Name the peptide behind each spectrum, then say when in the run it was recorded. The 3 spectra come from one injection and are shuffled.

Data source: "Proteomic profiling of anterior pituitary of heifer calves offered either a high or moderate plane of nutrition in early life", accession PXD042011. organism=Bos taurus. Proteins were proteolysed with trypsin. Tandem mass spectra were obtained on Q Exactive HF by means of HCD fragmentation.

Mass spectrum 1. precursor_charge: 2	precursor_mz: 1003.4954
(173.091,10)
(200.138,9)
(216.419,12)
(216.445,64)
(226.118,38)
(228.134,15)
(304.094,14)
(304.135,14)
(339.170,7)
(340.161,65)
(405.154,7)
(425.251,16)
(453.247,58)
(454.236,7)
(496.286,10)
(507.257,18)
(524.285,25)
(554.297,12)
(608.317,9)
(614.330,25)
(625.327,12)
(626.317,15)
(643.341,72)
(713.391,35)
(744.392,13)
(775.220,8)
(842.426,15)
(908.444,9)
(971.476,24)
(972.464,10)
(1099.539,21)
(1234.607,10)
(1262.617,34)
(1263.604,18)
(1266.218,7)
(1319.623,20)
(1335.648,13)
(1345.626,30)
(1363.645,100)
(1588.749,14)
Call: RTNEIVEEQYTPQNLAT [99%]
Assignments:
(173.091,10) [y2-18]
(200.138,9) [internal-NL-28]
(216.419,12) [?]
(216.445,64) [?]
(226.118,38) [internal-PQ]
(228.134,15) [internal-NL]
(304.094,14) [?]
(304.135,14) [?]
(339.170,7) [?]
(340.161,65) [internal-PQN]
(405.154,7) [?]
(425.251,16) [?]
(453.247,58) [internal-PQNL]
(454.236,7) [?]
(496.286,10) [?]
(507.257,18) [?]
(524.285,25) [internal-PQNLA]
(554.297,12) [?]
(608.317,9) [?]
(614.330,25) [b5]
(625.327,12) [y6-18]
(626.317,15) [y6-17]
(643.341,72) [y6]
(713.391,35) [b6]
(744.392,13) [y7]
(775.220,8) [?]
(842.426,15) [b7]
(908.444,9) [b15^2]
(971.476,24) [b8]
(972.464,10) [?]
(1099.539,21) [b9]
(1234.607,10) [a10]
(1262.617,34) [b10]
(1263.604,18) [?]
(1266.218,7) [?]
(1319.623,20) [?]
(1335.648,13) [a11]
(1345.626,30) [b11-18]
(1363.645,100) [b11]
(1588.749,14) [b13]
RT: 48.1 min

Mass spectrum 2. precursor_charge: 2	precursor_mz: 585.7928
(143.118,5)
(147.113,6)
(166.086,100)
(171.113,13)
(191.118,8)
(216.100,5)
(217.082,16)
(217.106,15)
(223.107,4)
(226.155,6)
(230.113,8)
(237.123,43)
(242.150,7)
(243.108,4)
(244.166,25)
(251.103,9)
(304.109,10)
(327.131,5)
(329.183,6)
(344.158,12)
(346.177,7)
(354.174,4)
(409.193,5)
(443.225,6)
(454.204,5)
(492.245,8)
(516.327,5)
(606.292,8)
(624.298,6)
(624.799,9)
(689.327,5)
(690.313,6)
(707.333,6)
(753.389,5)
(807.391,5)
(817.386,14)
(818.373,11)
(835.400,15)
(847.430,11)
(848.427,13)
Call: YSIQNTQVAF [99%]
Assignments:
(143.118,5) [internal-VA-28]
(147.113,6) [?]
(166.086,100) [y1]
(171.113,13) [internal-VA]
(191.118,8) [?]
(216.100,5) [internal-NT]
(217.082,16) [?]
(217.106,15) [?]
(223.107,4) [a2]
(226.155,6) [?]
(230.113,8) [internal-TQ]
(237.123,43) [y2]
(242.150,7) [internal-IQ]
(243.108,4) [internal-QN]
(244.166,25) [?]
(251.103,9) [b2]
(304.109,10) [?]
(327.131,5) [?]
(329.183,6) [internal-SIQ]
(344.158,12) [internal-QNT]
(346.177,7) [b3-18]
(354.174,4) [?]
(409.193,5) [?]
(443.225,6) [internal-SIQN]
(454.204,5) [?]
(492.245,8) [b4]
(516.327,5) [?]
(606.292,8) [b5]
(624.298,6) [?]
(624.799,9) [?]
(689.327,5) [b6-18]
(690.313,6) [b6-17]
(707.333,6) [b6]
(753.389,5) [?]
(807.391,5) [y7]
(817.386,14) [b7-18]
(818.373,11) [b7-17]
(835.400,15) [b7]
(847.430,11) [?]
(848.427,13) [?]
RT: 61.2 min

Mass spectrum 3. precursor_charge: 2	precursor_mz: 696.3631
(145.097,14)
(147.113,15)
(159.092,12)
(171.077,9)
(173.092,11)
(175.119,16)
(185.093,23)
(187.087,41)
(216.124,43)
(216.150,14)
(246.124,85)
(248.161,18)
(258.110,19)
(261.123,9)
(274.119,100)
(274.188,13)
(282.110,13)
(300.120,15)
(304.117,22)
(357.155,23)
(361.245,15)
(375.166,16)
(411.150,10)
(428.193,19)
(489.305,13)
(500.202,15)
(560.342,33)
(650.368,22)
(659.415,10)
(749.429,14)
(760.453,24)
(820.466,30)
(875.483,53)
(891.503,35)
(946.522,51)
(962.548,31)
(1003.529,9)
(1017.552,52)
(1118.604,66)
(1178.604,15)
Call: SWTAADTVAQITK [85%] / something else [15%]
Assignments:
(145.097,14) [internal-TA-28]
(147.113,15) [y1]
(159.092,12) [imm. W]
(171.077,9) [?]
(173.092,11) [internal-TA]
(175.119,16) [?]
(185.093,23) [?]
(187.087,41) [?]
(216.124,43) [?]
(216.150,14) [?]
(246.124,85) [a2]
(248.161,18) [y2]
(258.110,19) [internal-AAD]
(261.123,9) [?]
(274.119,100) [b2]
(274.188,13) [?]
(282.110,13) [?]
(300.120,15) [?]
(304.117,22) [?]
(357.155,23) [b3-18]
(361.245,15) [y3]
(375.166,16) [b3]
(411.150,10) [?]
(428.193,19) [b4-18]
(489.305,13) [y4]
(500.202,15) [?]
(560.342,33) [y5]
(650.368,22) [?]
(659.415,10) [y6]
(749.429,14) [?]
(760.453,24) [y7]
(820.466,30) [?]
(875.483,53) [y8]
(891.503,35) [?]
(946.522,51) [y9]
(962.548,31) [?]
(1003.529,9) [?]
(1017.552,52) [y10]
(1118.604,66) [y11]
(1178.604,15) [?]
RT: 57.7 min